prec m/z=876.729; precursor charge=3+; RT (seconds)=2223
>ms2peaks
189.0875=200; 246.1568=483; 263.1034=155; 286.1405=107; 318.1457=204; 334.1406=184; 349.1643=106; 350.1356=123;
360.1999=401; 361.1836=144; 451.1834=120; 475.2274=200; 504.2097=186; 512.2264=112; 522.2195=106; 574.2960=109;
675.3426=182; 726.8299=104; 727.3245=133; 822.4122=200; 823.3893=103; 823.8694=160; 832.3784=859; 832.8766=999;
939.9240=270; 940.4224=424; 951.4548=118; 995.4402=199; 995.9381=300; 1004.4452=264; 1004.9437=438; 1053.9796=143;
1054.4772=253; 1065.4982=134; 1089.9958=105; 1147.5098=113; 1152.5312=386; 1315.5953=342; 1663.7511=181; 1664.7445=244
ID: TSFN(+0.98)AVEGASPGGHYSNEFTVDNAR
ID confidence: high, 98%
PTMs: deamidation on N4
Monoisotopic mass: 2627.1524 Da
Share of listed intensity explained: 94%
Cleavages seen: 17 of 24
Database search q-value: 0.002
Order not shown by the fragments: T1-S2, F3-N4, G8-S10, P11-G13, A24-R25
Peak assignments: 189.0875 -> b2 | 246.1568 -> y2 | 263.1034 -> internal FN(+0.98) | 286.1405 -> internal N(+0.98)AV | 318.1457 -> b3-H2O | 334.1406 -> internal FN(+0.98)A | 349.1643 -> internal PGGH | 350.1356 -> internal SFN(+0.98) | 360.1999 -> y3 | 451.1834 -> b4 | 475.2274 -> y4 | 504.2097 -> b5-H2O | 512.2264 -> internal PGGHY | 522.2195 -> b5 | 574.2960 -> y5 | 675.3426 -> y6 | 726.8299 -> y12^2+ | 822.4122 -> y7 | 823.8694 -> y15-NH3^2+ | 832.3784 -> y15^2+ | 832.8766 -> y15^2+ 13C | 939.9240 -> y18^2+ | 940.4224 -> y18^2+ 13C | 951.4548 -> y8 | 995.4402 -> y19-H2O^2+ | 995.9381 -> y19-NH3^2+ | 1004.4452 -> y19^2+ | 1004.9437 -> y19^2+ 13C | 1053.9796 -> y20^2+ | 1054.4772 -> y20^2+ 13C | 1065.4982 -> y9 | 1152.5312 -> y10 | 1315.5953 -> y11 | 1663.7511 -> y15 | 1664.7445 -> y15 13C

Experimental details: The origin of the sample is Candidatus Nitrospira inopinata. Cleavage enzyme: trypsin. Measured on Q Exactive HF (HCD).